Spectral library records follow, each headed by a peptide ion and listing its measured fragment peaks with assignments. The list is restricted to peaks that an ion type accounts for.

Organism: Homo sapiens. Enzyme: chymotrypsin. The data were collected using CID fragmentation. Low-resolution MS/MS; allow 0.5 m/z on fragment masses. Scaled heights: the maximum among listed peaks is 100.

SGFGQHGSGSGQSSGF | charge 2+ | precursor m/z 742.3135
310.20 <10> y3
379.14 <8> y4-H2O
397.18 <19> y4
582.32 <19> y6
587.85 <21> b13²⁺ or y13-H2O²⁺
614.24 <31> b6
631.31 <39> b14²⁺
659.84 <41> b15²⁺
670.40 <22> y14²⁺
726.32 <24> y8
733.47 <100> p-H2O²⁺
758.34 <22> b8
815.38 <16> b9
870.40 <15> y10
884.37 <10> b10-H2O
902.39 <25> b10
959.46 <12> b11
1007.45 <13> y11
1087.50 <92> b12
1088.47 <20> b12 iso1
1156.52 <10> b13-H2O
1174.50 <35> b13
1192.54 <9> y13
Conf.: confident, 99%